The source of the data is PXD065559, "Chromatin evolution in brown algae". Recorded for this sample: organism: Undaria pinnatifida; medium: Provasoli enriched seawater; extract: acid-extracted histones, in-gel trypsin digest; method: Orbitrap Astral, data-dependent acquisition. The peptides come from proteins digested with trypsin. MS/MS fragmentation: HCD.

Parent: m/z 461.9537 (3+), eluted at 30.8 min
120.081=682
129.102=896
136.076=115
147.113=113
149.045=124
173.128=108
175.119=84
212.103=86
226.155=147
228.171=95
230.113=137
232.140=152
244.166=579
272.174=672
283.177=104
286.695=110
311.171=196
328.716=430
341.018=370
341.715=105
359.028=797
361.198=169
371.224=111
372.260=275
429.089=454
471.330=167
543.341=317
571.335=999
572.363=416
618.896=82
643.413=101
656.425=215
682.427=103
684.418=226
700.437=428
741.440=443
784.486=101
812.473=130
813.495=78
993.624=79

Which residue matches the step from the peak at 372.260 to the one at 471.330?
Subtraction gives 99.070, which matches the residue mass of valine (V) (99.068).

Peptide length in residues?
It has 13 residues.

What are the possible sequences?
FGRPLLGATVKPK, 0.99

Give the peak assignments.
mz,ion
120.081,F immonium
129.102,y1-18
147.113,y1
212.103,internal GAT-18
226.155,y2-18
228.171,internal VK
230.113,internal GAT
244.166,y2
286.695,y5^2
341.715,y7-18^2
361.198,b3
371.224,b7^2
372.260,y3
471.330,y4
543.341,a5
571.335,b5
618.896,y12^2
643.413,y6
656.425,a6
682.427,y7-18
684.418,b6
700.437,y7
741.440,b7
784.486,a8
812.473,b8

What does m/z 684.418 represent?
The signal at m/z 684.418 corresponds to b6, namely the first 6 residues (FGRPLL), charge 1+.